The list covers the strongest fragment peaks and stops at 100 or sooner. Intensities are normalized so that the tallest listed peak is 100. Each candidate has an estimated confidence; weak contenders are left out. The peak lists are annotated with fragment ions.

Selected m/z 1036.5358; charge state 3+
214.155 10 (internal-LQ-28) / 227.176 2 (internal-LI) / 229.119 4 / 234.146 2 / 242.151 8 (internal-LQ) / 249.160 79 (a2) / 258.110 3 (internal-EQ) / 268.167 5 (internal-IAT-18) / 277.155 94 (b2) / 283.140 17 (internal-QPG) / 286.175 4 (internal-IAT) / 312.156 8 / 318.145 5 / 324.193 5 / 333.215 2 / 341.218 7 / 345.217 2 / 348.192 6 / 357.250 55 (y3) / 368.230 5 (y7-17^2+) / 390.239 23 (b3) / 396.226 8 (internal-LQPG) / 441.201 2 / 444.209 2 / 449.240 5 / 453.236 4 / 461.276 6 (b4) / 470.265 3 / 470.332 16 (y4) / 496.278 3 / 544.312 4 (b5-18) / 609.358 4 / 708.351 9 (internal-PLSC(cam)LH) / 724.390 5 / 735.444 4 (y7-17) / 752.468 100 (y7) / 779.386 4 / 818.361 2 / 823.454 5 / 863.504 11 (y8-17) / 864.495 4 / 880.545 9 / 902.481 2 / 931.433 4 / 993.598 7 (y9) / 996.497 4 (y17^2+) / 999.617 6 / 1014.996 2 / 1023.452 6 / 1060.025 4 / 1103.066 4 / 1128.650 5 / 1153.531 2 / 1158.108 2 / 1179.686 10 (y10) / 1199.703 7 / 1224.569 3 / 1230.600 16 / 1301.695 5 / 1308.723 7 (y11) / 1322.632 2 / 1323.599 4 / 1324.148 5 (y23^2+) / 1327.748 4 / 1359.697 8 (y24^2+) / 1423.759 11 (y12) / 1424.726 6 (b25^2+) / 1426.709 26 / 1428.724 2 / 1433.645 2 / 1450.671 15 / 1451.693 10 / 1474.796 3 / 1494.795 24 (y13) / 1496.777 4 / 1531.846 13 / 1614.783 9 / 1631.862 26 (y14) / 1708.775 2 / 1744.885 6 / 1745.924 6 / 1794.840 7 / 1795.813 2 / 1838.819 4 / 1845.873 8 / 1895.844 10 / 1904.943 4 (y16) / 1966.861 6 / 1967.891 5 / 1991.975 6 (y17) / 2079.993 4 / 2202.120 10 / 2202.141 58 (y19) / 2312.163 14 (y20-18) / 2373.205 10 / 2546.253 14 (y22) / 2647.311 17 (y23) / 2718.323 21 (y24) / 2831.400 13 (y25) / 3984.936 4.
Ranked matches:
1. YLIATSEQPLSC(cam)LHADEWLQPGQLPIK (confidence 0.99)
PTMs: carbamidomethylation on C12; Calculated monoisotopic mass: 3106.5798 Da; Bonds covered: 17 of 26; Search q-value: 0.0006; Protein: serine--tRNA ligase (BJF96_g4712, A0A2J8DV40); Position in protein: 240-266; Neutral mass: 3106.586 Da; Residues whose order the peaks leave open: Y1-L2, S6-Q8, P9-L10, C12-L13, L19-Q20, P21-Q23, I26-K27

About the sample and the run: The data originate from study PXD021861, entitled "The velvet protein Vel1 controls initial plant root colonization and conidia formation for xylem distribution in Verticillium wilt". The sample comes from Verticillium dahliae JR2. Experimental condition: strain: JR2; material: mycelium; medium: potato dextrose medium; time: 72 h growth; extract: GFP-Trap affinity pull-down. Digest: trypsin. Recorded on Q Exactive HF. The peak lists were processed by MaxQuant, which moves fragments of known charge to their 1+ m/z.